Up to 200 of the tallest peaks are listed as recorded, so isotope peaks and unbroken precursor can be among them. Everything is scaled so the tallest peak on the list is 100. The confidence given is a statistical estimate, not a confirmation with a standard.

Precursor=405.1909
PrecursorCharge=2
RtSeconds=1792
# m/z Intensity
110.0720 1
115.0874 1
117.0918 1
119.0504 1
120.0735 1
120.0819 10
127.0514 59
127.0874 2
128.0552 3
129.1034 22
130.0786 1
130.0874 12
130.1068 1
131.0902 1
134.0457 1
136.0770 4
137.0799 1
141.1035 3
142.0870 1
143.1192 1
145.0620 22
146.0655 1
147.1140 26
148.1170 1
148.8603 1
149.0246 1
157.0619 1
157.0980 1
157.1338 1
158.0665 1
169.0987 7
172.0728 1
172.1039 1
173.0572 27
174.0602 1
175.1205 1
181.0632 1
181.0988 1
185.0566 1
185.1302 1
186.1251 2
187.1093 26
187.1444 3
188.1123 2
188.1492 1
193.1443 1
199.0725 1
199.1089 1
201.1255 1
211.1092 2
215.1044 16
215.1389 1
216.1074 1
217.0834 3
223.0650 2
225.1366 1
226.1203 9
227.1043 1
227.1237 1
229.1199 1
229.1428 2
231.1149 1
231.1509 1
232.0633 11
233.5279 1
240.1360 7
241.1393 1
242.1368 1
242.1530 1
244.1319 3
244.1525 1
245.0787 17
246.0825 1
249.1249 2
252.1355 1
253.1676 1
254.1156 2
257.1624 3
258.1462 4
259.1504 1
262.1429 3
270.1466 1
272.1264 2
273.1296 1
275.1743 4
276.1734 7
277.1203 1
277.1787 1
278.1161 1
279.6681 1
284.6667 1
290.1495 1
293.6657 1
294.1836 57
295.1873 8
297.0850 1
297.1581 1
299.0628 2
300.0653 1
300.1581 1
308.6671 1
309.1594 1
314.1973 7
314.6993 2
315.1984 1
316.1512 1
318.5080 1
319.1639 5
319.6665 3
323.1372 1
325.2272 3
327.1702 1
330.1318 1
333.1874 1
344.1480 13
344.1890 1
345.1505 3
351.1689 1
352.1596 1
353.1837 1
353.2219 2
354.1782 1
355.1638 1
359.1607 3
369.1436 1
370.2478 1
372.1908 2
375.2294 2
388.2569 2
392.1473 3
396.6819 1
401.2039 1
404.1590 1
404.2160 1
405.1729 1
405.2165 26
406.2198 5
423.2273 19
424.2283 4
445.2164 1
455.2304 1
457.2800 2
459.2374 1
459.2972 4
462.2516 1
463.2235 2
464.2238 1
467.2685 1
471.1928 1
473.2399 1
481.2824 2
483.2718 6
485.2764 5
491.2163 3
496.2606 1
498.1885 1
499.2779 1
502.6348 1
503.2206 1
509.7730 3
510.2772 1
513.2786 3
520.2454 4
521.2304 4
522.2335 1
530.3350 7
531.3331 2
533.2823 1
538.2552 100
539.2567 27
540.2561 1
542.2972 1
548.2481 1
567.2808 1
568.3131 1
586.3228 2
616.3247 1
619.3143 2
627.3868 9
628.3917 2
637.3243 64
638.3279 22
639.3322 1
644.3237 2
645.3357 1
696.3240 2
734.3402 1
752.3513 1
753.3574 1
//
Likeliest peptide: GDVDEFK, 98%
Modifications: none; Chemical formula: C35H52N8O14; Mass error: +8.6 ppm; Share of listed intensity explained: 69%; Backbone bonds with an ion: 6 of 6; Protein: Protein FAM118B (FAM118B, Q9BPY3); Protein's organism: Homo sapiens; Measured neutral mass: 808.367 Da
Peak identities:
- 538.2552: y4
- 637.3243: y5
- 294.1836: y2
- 173.0572: b2
- 539.2567: y4+i
- 147.1140: y1
- 187.1093: internal DV-CO
- 405.2165: y3-H2O
- 129.1034: y1-H2O
- 145.0620: a2
- 638.3279: y5+i
- 423.2273: y3
- 245.0787: internal DE
- 215.1044: internal DV
- 344.1480: internal VDE
- 130.0874: y1-NH3
- 120.0819: imm. F
- 295.1873: y2+i
- 276.1734: y2-H2O
- 319.1639: y5(2+)
- 406.2198: y3-H2O+i
- 521.2304: y4-NH3
- 520.2454: y4-H2O
- 424.2283: y3+i
- 392.1473: internal DEF
- 244.1319: a3
- 217.0834: internal DE-CO
- 491.2163: internal VDEF
- 319.6665: y5(2+)+i
- 345.1505: internal VDE+i
- 249.1249: internal EF-CO
- 272.1264: b3
- 188.1123: internal DV-CO+i
- 254.1156: b3-H2O
- 619.3143: y5-H2O
- 369.1436: b4-H2O
- 246.0825: internal DE+i
- 752.3513: y6
- 174.0602: b2+i
- 130.1068: y1-H2O+i
- 277.1203: internal EF
- 148.1170: y1+i
- 522.2335: y4-NH3+i
- 639.3322: y5+2i
- 734.3402: y6-H2O
- 277.1787: y2-H2O+i
- 753.3574: y6+i
- 216.1074: internal DV+i
- 396.6819: p-NH3(2+)
- 540.2561: y4+2i
- 330.1318: internal DVD
- 498.1885: b5-H2O
- 273.1296: b3+i
- 131.0902: y1-NH3+i
- 146.0655: a2+i

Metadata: Sample source (organism): Homo sapiens. The peptides result from digestion with trypsin. Fragmentation | HCD.